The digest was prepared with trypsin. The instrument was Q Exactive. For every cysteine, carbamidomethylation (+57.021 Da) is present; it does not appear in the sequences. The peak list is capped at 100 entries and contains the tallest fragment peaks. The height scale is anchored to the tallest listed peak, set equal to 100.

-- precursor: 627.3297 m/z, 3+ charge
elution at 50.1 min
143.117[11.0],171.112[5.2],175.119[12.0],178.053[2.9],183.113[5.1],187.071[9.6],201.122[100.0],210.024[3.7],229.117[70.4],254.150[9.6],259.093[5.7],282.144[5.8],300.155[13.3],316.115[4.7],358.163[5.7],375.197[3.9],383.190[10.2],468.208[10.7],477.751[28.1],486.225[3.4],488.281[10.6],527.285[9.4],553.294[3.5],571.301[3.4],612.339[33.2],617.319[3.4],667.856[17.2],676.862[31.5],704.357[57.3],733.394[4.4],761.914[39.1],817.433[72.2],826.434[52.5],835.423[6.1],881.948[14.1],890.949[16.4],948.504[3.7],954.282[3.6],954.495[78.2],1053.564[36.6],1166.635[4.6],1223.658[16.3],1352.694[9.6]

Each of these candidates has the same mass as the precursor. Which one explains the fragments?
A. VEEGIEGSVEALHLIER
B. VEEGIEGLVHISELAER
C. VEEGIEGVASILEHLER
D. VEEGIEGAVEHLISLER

Candidate B, VEEGIEGLVHISELAER. b and y ions matched: 12 for A, 21 for B, 12 for C and 12 for D.

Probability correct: 99%
Ions assigned: 143.12 (internal GI-CO) | 171.11 (internal GI) | 175.12 (y1) | 187.07 (internal EG) | 201.12 (a2) | 229.12 (b2) | 259.09 (internal EE) | 300.16 (y5-H2O++) | 316.12 (internal EEG) | 358.16 (b3) | 375.20 (y3) | 477.75 (y8++) | 488.28 (y4) | 527.29 (y9++) | 612.34 (y11++) | 617.32 (y5) | 667.86 (y12-H2O++) | 676.86 (y12++) | 704.36 (y6) | 733.39 (y13++) | 761.91 (y14++) | 817.43 (y7) | 826.43 (y15++) | 881.95 (y16-H2O++) | 890.95 (y16++) | 954.50 (y8) | 1053.56 (y9) | 1166.64 (y10) | 1223.66 (y11) | 1352.69 (y12)